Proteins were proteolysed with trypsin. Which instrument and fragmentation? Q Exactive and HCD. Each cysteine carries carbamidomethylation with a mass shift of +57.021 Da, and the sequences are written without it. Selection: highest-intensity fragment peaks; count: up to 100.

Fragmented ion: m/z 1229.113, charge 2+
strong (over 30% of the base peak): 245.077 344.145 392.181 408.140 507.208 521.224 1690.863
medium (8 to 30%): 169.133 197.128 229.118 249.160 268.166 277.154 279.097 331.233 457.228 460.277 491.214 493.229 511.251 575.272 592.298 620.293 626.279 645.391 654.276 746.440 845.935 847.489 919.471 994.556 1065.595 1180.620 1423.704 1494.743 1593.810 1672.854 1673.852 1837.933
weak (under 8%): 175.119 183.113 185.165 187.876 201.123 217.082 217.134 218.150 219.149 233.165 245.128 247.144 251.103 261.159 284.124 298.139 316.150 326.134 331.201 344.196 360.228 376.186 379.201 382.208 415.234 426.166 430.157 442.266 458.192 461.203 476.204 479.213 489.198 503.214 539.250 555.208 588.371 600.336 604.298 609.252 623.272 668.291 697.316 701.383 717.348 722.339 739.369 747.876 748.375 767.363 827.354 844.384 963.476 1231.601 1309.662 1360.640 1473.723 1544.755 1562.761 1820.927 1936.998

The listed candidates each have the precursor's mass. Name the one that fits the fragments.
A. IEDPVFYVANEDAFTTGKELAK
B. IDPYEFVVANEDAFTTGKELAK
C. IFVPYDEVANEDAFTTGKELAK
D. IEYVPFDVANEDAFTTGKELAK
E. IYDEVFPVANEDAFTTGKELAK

E fits best.

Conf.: 99%
Explained peaks: y2 at 218.15 | y3 at 331.23 | y4 at 460.28 | y5 at 588.37 | y6 at 645.39 | y7 at 746.44 | y8 at 847.49 | y9 at 994.56 | y10 at 1065.60 | y11 at 1180.62 | y12 at 1309.66 | y13 at 1423.70 | y14 at 1494.74 | y14^2+ at 747.88 | y15 at 1593.81 | y16 at 1690.86 | y16^2+ at 845.94 | y17 at 1837.93 | y17^2+ at 919.47 | y18 at 1937.00 | b2 at 277.15 | b3 at 392.18 | b4 at 521.22 | b5 at 620.29 | b6 at 767.36 | b8 at 963.48 | y2-17 at 201.12 | y4-18 at 442.27 | y14-17^2+ at 739.37 | y16-18 at 1672.85 | b4-18 at 503.21 | a2 at 249.16 | a4 at 493.23 | a5 at 592.30 | internal PV-28 at 169.13 | internal PV at 197.13 | internal DE-28 at 217.08 | internal FP-28 at 217.13 | internal VF-28 at 219.15 | internal EV at 229.12 | internal DE at 245.08 | internal FP at 245.13 | internal VF at 247.14 | internal YD-28 at 251.10 | internal PVA at 268.17 | internal YD at 279.10 | internal DEV-18 at 326.13 | internal DEV at 344.15 | internal VFP at 344.20 | internal EVF at 376.19 | internal PVAN at 382.21 | internal YDE at 408.14 | internal FPVA at 415.23 | internal ANED at 430.16 | internal DEVF at 491.21 | internal YDEV at 507.21 | internal PVANE at 511.25 | internal PVANED at 626.28 | y14^2+ M+1 at 748.38 | y16-18 M+1 at 1673.85